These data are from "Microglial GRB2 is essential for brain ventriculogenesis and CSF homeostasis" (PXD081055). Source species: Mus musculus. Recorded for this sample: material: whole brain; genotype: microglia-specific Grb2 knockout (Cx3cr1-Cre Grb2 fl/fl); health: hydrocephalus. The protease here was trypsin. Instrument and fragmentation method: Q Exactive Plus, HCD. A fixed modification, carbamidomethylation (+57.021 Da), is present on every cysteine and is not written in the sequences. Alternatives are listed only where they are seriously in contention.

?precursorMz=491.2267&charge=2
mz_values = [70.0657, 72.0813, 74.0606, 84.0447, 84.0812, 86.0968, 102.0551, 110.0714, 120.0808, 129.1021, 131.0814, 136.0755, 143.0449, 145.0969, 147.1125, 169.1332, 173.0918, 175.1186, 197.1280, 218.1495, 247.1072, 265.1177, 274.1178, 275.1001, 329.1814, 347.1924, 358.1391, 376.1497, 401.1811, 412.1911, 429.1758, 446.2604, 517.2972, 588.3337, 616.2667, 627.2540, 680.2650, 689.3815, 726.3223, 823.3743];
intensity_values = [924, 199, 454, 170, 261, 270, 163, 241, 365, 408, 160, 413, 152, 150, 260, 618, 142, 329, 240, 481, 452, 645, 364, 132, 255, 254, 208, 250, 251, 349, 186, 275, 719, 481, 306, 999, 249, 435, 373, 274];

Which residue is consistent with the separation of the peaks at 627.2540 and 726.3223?
A gap of 99.0683 fits valine (V), residue mass 99.0684.

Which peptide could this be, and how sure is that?
GTPVYCER [very strong]

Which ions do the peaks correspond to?
- y1, 175.1186
- y4, 627.2540
- y5, 726.3223
- y6, 823.3743
- y6²⁺, 412.1911
- a2, 131.0814
- immonium P, 70.0657
- immonium V, 72.0813
- immonium T, 74.0606
- immonium E-H2O, 84.0447
- immonium E, 102.0551
- immonium Y, 136.0755
Further peaks fit a co-eluting peptide: EYTAAVEAK, 2+, precursor 491.25. Ions: y1 147.1125, y2 218.1495, y3 347.1924, y4 446.2604, y5 517.2972, y6 588.3337, y7 689.3815